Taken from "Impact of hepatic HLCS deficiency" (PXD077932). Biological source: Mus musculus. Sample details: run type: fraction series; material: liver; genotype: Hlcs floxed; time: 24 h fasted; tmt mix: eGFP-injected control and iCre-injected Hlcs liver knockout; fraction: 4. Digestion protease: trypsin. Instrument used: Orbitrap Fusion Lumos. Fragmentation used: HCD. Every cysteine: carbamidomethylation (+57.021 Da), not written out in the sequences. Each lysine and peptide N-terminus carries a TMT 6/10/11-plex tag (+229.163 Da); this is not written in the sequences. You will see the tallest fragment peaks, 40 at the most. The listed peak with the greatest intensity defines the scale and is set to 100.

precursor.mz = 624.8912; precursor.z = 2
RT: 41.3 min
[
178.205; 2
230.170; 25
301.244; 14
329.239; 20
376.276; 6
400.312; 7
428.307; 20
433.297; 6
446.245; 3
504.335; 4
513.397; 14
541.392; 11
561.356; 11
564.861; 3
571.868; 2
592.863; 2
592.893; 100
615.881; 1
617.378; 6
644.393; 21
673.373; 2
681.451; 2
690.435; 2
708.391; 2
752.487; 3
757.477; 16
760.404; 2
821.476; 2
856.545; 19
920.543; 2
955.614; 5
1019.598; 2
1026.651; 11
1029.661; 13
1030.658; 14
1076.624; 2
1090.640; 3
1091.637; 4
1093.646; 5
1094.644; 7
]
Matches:
  VVIM(+15.99)GAGK (prob. 0.99)
Modifications: oxidation on M4
Chemical formula: C50[13C]8H103N11[15N]2O14S
Calculated mass: 1247.7677 Da
Error: +0.1 ppm
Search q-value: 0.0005
Source protein: Neutral alpha-glucosidase AB (Ganab, Q8BHN3)
Position in protein: 892-899
Taxon: Mus musculus
Observed mass: 1247.768 Da
Fragment assignments: tag ion at 230.170, a1 at 301.244, b1 at 329.239, y1 at 376.276, a2 at 400.312, b2 at 428.307, y2 at 433.297, y3 at 504.335, a3 at 513.397, b3 at 541.392, y4 at 561.356, precursor-64^2 at 592.893, precursor-18^2 at 615.881, y5-64 at 644.393, b5-64 at 681.451, y5 at 708.391, b6-64 at 752.487, y6-64 at 757.477, y6 at 821.476, y7-64 at 856.545, y7 at 920.543